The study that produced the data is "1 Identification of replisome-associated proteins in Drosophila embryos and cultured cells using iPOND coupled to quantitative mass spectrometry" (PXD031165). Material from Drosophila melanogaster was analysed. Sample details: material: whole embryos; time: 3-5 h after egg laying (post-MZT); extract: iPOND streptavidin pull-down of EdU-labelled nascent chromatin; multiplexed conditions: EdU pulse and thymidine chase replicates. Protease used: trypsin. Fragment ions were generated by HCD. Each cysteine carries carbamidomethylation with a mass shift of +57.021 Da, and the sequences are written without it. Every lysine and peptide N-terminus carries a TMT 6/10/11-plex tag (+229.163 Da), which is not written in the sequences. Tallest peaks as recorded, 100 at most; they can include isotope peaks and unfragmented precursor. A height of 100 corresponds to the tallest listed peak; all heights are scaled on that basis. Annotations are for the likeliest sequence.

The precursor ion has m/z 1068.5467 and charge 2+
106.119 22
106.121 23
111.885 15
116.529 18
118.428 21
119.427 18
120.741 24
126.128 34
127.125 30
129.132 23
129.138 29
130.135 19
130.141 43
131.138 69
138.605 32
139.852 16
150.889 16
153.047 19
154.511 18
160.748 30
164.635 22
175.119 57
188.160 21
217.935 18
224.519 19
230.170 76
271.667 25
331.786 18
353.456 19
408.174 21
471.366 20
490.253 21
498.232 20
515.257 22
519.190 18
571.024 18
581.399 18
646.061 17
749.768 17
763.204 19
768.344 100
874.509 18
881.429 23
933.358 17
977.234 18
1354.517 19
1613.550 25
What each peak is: 175.119: y1 +R; 515.257: y4 +QPD; 490.253: b2 +ME; 768.344: b4 +YD; 881.429: b5 +L; 498.232: y4-NH3; 230.170: whole tag; 126.128: reporter; 127.125: reporter; 129.132: reporter; 129.138: reporter; 130.135: reporter; 130.141: reporter; 131.138: reporter
Candidate: MEYDLLASLIQDQPDR [90%]
Formula: C90[13C]4H151N22[15N]O31S
Error: +0.8 ppm
Explained intensity: 46%
Bond coverage: 5 of 15
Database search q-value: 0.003
Organism: Drosophila melanogaster
Precursor neutral mass: 2135.079 Da
Stretches of unproven order: M1-E2, Y3-D4, L6-D12, Q13-D15